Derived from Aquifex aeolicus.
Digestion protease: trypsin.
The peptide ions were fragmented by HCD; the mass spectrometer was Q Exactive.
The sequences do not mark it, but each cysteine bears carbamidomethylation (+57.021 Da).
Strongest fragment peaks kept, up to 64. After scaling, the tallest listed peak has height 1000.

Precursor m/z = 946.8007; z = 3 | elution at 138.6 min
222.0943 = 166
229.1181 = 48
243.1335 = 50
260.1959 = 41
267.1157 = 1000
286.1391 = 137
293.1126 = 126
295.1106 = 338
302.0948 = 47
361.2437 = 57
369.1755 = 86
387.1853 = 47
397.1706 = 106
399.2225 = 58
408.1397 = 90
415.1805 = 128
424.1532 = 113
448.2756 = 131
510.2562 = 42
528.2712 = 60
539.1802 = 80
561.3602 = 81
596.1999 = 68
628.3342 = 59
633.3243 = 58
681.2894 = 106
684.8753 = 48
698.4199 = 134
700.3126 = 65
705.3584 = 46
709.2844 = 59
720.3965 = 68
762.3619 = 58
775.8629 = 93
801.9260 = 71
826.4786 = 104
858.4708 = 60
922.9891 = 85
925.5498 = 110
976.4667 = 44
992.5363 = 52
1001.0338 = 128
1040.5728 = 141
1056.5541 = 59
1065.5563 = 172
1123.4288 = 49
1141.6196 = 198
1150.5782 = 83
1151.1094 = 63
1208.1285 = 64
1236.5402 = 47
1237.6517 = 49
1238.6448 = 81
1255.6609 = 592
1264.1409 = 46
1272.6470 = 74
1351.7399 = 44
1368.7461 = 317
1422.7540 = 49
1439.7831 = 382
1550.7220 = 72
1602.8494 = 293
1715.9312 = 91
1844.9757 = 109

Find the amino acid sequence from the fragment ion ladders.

The precursor ion (m/z 946.8007, charge 3+) has a neutral mass of 2837.380 Da.

The y-ion series, read from the C-terminus, with a start of 19.018 (water plus a proton):
y2 260.1959: +241.1781 = a mass that would fit K + L/I
y3 361.2437: +101.0478 = T
y4 448.2756: +87.0319 = S
y5 561.3602: +113.0846 = L/I
y6 698.4199: +137.0597 = H
y7 826.4786: +128.0587 = Q
y8 925.5498: +99.0712 = V
y9 1040.5728: +115.0230 = D
y10 1141.6196: +101.0468 = T
y11 1255.6609: +114.0413 = N
y12 1368.7461: +113.0852 = L/I
y13 1439.7831: +71.0370 = A
y14 1602.8494: +163.0663 = Y
y15 1715.9312: +113.0818 = L/I
y16 1844.9757: +129.0445 = E
Last y ion to whole peptide (MH+): 993.41 = an unassigned stretch

Take a proton (1.007) as the start and read the b series from the N-terminus:
b2 295.1106: +294.1033 = a mass that would fit F + M(+15.99), or M + Y
b3 424.1532: +129.0426 = E
b4 539.1802: +115.0270 = D
b5 596.1999: +57.0197 = G
b6 709.2844: +113.0845 = L/I
b(n) 1236.5402: +527.2558 = an unassigned stretch

Between the cleavages of b 709.2844 and y 1844.9757, by the precursor mass: 285.13 = a mass that would fit E + R, or V + W

Result: <294.1033>EDGL<285.13>ELYALNTDVQHLST<241.1781>, incomplete where a mass is shown. Each L may be isoleucine.

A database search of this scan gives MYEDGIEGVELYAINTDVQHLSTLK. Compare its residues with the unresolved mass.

- MY: calculated 294.104, observed 294.1033
- EGV: calculated 285.132, observed 285.13
- LK: calculated 241.179, observed 241.1781
Total: 2837.379 Da calculated, 2837.380 Da from the precursor.

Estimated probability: 0.99
Identified fragments: y2 at 260.1959; y3 at 361.2437; y4 at 448.2756; y5 at 561.3602; y6 at 698.4199; y7 at 826.4786; y8 at 925.5498; y9 at 1040.5728; y10 at 1141.6196; y11 at 1255.6609; y11^2+ at 628.3342; y12 at 1368.7461; y12^2+ at 684.8753; y13 at 1439.7831; y13^2+ at 720.3965; y14 at 1602.8494; y14^2+ at 801.9260; y15 at 1715.9312; y15^2+ at 858.4708; y16 at 1844.9757; y16^2+ at 922.9891; y18^2+ at 1001.0338; y19^2+ at 1065.5563; y22^2+ at 1208.1285; y23^2+ at 1272.6470; b2 at 295.1106; b3 at 424.1532; b4 at 539.1802; b5 at 596.1999; b6 at 709.2844; b11 at 1236.5402; y11-H2O at 1237.6517; y11-NH3 at 1238.6448; y13-NH3 at 1422.7540; y19-H2O^2+ at 1056.5541; y23-NH3^2+ at 1264.1409; a2 at 267.1157; a6 at 681.2894; internal VE at 229.1181; internal IE at 243.1335; internal DGI at 286.1391; internal YE at 293.1126; internal IEGV at 399.2225; internal YED at 408.1397; internal EDGI at 415.1805